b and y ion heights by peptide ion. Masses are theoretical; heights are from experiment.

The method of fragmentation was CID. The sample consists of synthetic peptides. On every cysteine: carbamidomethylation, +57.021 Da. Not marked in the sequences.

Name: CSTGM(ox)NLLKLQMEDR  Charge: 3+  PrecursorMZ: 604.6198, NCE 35
175.12 37 y1
210.10 4 y3 2+
248.07 68 b2
290.15 77 y2
349.12 36 b3
396.19 72 y6 2+
406.14 16 b4
419.19 63 y3
460.24 134 y7 2+
511.24 44 b9 2+
516.78 367 y8 2+
550.23 175 y4
553.17 39 b5
573.32 90 y9 2+
630.34 116 y10 2+
631.82 85 b11 2+
667.22 25 b6
678.29 115 y5
697.34 34 b12 2+
703.86 73 y11 2+
732.37 428 y12 2+
761.86 62 b13 2+
780.30 55 b7
782.89 999 y13 2+
791.37 129 y6
819.37 83 b14 2+
826.41 176 y14 2+
893.39 58 b8
919.47 50 y7
1021.48 32 b9
1032.55 17 y8
1134.56 10 b10
1262.62 4 b11

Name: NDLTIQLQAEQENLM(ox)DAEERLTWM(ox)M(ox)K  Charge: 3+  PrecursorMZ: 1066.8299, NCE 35
343.16 124 b3
421.20 6 y6 2+
441.18 28 y3
444.21 234 b4
499.25 44 y7 2+
557.29 80 b5
563.77 72 y8 2+
627.26 66 y4
628.29 65 y9 2+
663.81 48 y10 2+
685.35 131 b6
721.33 122 y11 2+
728.31 78 y5
794.84 89 y12 2+
798.44 300 b7
841.39 57 y6
851.39 110 y13 2+
908.41 460 y14 2+
926.49 199 b8
997.50 173 y7
997.53 173 b9
1036.96 298 y16 2+
1126.54 128 y8
1126.57 128 b10
1254.63 78 b11
1255.58 76 y9
1286.61 43 b22 2+
1326.62 84 y10
1379.65 999 b23 2+
1383.68 130 b12
1441.65 27 y11
1453.17 31 b24 2+
1497.72 54 b13
1526.69 44 b25 2+
1542.72 20 y25 2+
1610.80 28 b14
1701.76 6 y13
1757.84 13 b15
1872.86 17 b16
1943.90 10 b17
1944.85 10 y15

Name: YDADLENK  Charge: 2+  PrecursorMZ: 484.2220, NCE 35
147.11 12 y1
252.14 19 y4 2+
261.16 85 y2
279.10 480 b2
345.18 4 y6 2+
350.13 78 b3
390.20 81 y3
402.69 5 y7 2+
465.16 84 b4
503.28 139 y4
578.25 56 b5
618.31 212 y5
689.35 999 y6
707.29 64 b6
804.37 174 y7
821.33 38 b7

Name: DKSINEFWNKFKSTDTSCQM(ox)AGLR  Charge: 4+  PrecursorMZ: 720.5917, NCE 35
244.13 46 b2
282.15 17 y5 2+
288.20 27 y2
331.16 30 b3
344.17 10 b6 2+
345.22 137 y3
346.18 41 y6 2+
416.26 268 y4
417.70 36 b7 2+
421.54 24 b10 3+
426.20 138 y7 2+
444.25 35 b4
469.71 59 y8 2+
490.89 22 y13 3+
510.74 22 b8 2+
513.26 18 b12 3+
520.24 56 y9 2+
542.28 22 b13 3+
558.29 36 b5
563.30 268 y5
567.76 33 b9 2+
582.62 42 y15 3+
614.30 188 b15 3+
620.63 77 y16 3+
628.27 95 y11 2+
631.81 59 b10 2+
647.98 60 b16 3+
671.79 87 y12 2+
682.66 386 y17 3+
687.33 208 b6
691.36 427 y6
705.35 338 b11 2+
730.34 52 b18 3+
731.68 112 y18 3+
735.84 67 y13 2+
769.39 130 b12 2+
773.02 210 b19 3+
809.37 140 y14 2+
812.71 145 y20 3+
812.91 145 b13 2+
822.04 188 b20 3+
834.40 132 b7
845.71 135 b21 3+
850.40 198 y21 3+
851.39 209 y7
863.43 60 b14 2+
864.72 71 b22 3+
873.42 299 y15 2+
879.41 999 y22 3+
902.42 248 b23 3+
920.95 77 b15 2+
930.44 42 y16 2+
938.42 109 y8
971.47 121 b16 2+
1014.99 268 b17 2+
1020.48 44 b8
1023.48 73 y17 2+
1039.47 82 y9
1095.00 110 b18 2+
1097.01 13 y18 2+
1134.52 37 b9
1154.49 27 y10
1159.03 29 b19 2+
1161.54 18 y19 2+
1218.56 8 y20 2+
1232.55 3 b20 2+
1255.54 8 y11
1262.62 15 b10
1296.58 4 b22 2+
1342.57 12 y12

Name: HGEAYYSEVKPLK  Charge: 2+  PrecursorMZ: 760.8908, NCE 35
260.20 38 y2
324.13 129 b3
357.23 705 y6 2+
357.25 705 y3
361.15 4 b6 2+
395.17 161 b4
400.75 5 y7 2+
404.67 3 b7 2+
469.19 10 b8 2+
482.28 10 y8 2+
485.34 179 y4
518.72 7 b9 2+
558.23 354 b5
563.81 25 y9 2+
582.77 5 b10 2+
584.41 268 y5
599.33 48 y10 2+
631.30 111 b11 2+
663.85 34 y11 2+
687.84 222 b12 2+
692.36 332 y12 2+
713.46 100 y6
721.29 348 b6
800.49 334 y7
808.33 104 b7
937.37 426 b8
963.55 484 y8
1036.44 999 b9
1126.61 382 y9
1164.53 953 b10
1197.65 420 y10
1261.58 11 b11
1326.69 370 y11
1374.67 38 b12
1383.72 327 y12

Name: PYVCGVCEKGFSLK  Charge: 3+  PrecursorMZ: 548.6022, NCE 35
174.12 1 y3 2+
260.20 16 y2
261.12 152 b2
276.16 1 y5 2+
340.21 11 y6 2+
347.23 14 y3
360.19 54 b3
404.73 4 y7 2+
484.75 41 y8 2+
494.30 11 y4
520.22 66 b4
534.28 22 y9 2+
551.32 6 y5
562.79 50 y10 2+
577.24 23 b5
642.81 414 y11 2+
649.29 12 b11 2+
676.31 48 b6
679.41 31 y6
692.34 999 y12 2+
692.80 999 b12 2+
749.35 12 b13 2+
773.87 416 y13 2+
808.46 24 y7
836.34 13 b7
965.39 18 b8
968.49 41 y8
1067.56 5 y9
1093.48 2 b9
1124.58 22 y10
1284.61 2 y11
1297.57 1 b11
1384.60 1 b12

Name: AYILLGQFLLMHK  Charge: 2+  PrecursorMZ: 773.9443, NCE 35
235.11 30 b2
284.17 60 y2
348.19 232 b3
415.21 140 y3
461.28 204 b4
487.27 117 y8 2+
528.30 179 y4
574.36 125 b5
600.35 272 y10 2+
631.38 105 b6
641.38 131 y5
656.89 203 y11 2+
700.89 228 b12 2+
738.43 379 y12 2+
759.44 325 b7
788.45 165 y6
906.51 149 b8
916.51 172 y7
973.53 999 y8
1019.59 139 b9
1086.61 469 y9
1132.68 172 b10
1199.70 198 y10
1263.72 64 b11
1312.78 33 y11
1400.78 134 b12

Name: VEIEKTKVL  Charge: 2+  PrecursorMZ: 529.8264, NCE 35
229.12 477 b2
231.17 123 y2
300.17 8 b5 2+
342.20 82 b3
359.23 47 y6 2+
359.27 47 y3
414.74 120 b7 2+
415.77 629 y7 2+
460.31 83 y4
464.28 999 b8 2+
471.24 185 b4
480.29 218 y8 2+
588.41 180 y5
599.34 42 b5
700.39 170 b6
717.45 272 y6
828.48 291 b7
830.53 576 y7
927.55 57 b8
959.58 24 y8

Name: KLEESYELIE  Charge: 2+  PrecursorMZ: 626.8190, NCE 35
242.19 10 b2
261.14 151 y2
294.16 2 b5 2+
371.23 31 b3
374.23 43 y3
440.21 13 b7 2+
496.75 331 b8 2+
500.27 44 b4
503.27 65 y4
553.29 999 b9 2+
587.30 36 b5
666.33 20 y5
750.37 102 b6
753.37 19 y6
879.41 153 b7
882.41 22 y7
992.49 876 b8
1011.45 9 y8
1105.58 530 b9
1124.54 6 y9